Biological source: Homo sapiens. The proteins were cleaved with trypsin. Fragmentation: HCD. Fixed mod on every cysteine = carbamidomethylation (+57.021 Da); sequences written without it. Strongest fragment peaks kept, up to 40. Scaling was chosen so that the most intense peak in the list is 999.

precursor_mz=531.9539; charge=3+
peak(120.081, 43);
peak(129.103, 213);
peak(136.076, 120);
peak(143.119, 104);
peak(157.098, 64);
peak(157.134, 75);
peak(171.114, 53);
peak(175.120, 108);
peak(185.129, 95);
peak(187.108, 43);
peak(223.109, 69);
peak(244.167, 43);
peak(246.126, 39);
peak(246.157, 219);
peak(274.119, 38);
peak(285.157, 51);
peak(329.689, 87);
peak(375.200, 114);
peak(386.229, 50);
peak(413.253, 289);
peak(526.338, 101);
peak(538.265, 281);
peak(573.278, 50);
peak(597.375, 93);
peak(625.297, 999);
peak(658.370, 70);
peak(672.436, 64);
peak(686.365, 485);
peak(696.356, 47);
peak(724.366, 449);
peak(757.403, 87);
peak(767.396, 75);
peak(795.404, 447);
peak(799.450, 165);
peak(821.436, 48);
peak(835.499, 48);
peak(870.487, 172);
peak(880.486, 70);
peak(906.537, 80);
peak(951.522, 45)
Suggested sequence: SWKGGGIIAVSYEAR
Reliability: 0.99
Next best: nothing close
Modifications: none; Chemical formula: C72H112N20O21; Monoisotopic mass: 1592.8311 Da; Precursor error: +5.5 ppm; Explained intensity: 72%; Bonds covered: 10 of 14; From protein: DNA polymerase eta (POLH, Q9Y253); Protein's organism: Homo sapiens; Precursor neutral mass: 1592.840 Da; Residues whose order the peaks leave open: S1-W2, K3-G6
Peak assignments:
peak(120.081, 43) ?;
peak(129.103, 213) ?;
peak(136.076, 120) immonium Y;
peak(143.119, 104) GI-28 internal;
peak(157.098, 64) ?;
peak(157.134, 75) IA-28 internal;
peak(171.114, 53) GI internal;
peak(175.120, 108) y1;
peak(185.129, 95) IA internal;
peak(187.108, 43) VS internal;
peak(223.109, 69) ?;
peak(244.167, 43) ?;
peak(246.126, 39) a2;
peak(246.157, 219) y2;
peak(274.119, 38) b2;
peak(285.157, 51) GGGI internal;
peak(329.689, 87) ?;
peak(375.200, 114) y3;
peak(386.229, 50) ?;
peak(413.253, 289) ?;
peak(526.338, 101) ?;
peak(538.265, 281) y4;
peak(573.278, 50) b6;
peak(597.375, 93) ?;
peak(625.297, 999) y5;
peak(658.370, 70) a7;
peak(672.436, 64) ?;
peak(686.365, 485) b7;
peak(696.356, 47) ?;
peak(724.366, 449) y6;
peak(757.403, 87) ?;
peak(767.396, 75) ?;
peak(795.404, 447) y7;
peak(799.450, 165) b8;
peak(821.436, 48) ?;
peak(835.499, 48) ?;
peak(870.487, 172) b9;
peak(880.486, 70) ?;
peak(906.537, 80) ?;
peak(951.522, 45) ?